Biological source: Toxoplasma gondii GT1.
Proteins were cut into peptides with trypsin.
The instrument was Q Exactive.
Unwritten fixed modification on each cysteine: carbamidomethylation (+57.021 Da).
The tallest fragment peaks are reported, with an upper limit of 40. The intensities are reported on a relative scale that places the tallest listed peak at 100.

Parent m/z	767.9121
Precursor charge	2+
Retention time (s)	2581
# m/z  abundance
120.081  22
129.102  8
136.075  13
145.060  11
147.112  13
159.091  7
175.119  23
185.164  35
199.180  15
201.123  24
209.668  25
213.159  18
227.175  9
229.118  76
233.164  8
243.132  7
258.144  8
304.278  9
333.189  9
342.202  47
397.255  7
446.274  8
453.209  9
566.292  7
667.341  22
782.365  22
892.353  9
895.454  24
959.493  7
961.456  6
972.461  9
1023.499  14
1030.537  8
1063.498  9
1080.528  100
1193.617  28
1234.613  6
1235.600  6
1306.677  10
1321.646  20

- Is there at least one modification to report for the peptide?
  Negative.

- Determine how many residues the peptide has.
  Its length is 13 residues.

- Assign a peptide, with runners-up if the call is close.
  {"VELIGQIDTLYDR": "very strong, 99%"}

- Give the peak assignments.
  136.075 -> imm Y, 175.119 -> y1, 199.180 -> int. LI-CO, 201.123 -> a2, 227.175 -> int. LI, 229.118 -> b2, 243.132 -> int. EL, 342.202 -> b3, 453.209 -> y3, 566.292 -> y4, 667.341 -> y5, 782.365 -> y6, 895.454 -> y7, 1023.499 -> y8, 1063.498 -> y9-NH3, 1080.528 -> y9, 1193.617 -> y10

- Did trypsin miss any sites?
  No missed cleavages.

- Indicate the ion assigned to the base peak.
  What appears at m/z 1080.528 is y9, namely the last 9 residues (GQIDTLYDR), charge 1+.